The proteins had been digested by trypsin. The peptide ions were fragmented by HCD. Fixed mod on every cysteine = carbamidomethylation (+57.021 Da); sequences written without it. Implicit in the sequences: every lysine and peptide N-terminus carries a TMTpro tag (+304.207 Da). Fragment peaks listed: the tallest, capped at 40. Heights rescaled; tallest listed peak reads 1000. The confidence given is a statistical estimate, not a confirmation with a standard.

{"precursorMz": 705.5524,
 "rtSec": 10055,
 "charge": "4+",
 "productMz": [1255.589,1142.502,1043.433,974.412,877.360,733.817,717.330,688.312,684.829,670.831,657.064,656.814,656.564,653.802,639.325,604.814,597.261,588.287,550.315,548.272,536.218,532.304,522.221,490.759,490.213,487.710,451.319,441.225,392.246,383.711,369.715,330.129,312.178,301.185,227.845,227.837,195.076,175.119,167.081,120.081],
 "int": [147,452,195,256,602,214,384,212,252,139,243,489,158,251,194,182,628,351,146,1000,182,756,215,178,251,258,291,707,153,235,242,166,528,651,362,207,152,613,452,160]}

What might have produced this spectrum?
SAS[Phospho]PHDVDLCLVS[Phospho]PCEFEHR
How sure: 0.99
Runners-up: none in contention

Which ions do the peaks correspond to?
120.081 imm. F
175.119 y1
312.178 y2
330.129 internal DVD
383.711 b5-H3PO4^2
392.246 b1
487.710 y7^2
490.213 b6^2
490.759 b7-H3PO4^2
522.221 y8-H3PO4^2
532.304 b3-H3PO4
548.272 b8-H3PO4^2
588.287 y4
597.261 b8^2
604.814 b9-H3PO4^2
653.802 b9^2
684.829 b10-H3PO4^2
717.330 y5
733.817 b10^2
877.360 y6
974.412 y7
1043.433 y8-H3PO4
1142.502 y9-H3PO4
1255.589 y10-H3PO4

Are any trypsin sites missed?
No, none.

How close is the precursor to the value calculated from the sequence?
Using the theoretical m/z of 705.5527, one obtains an error of -0.5 ppm.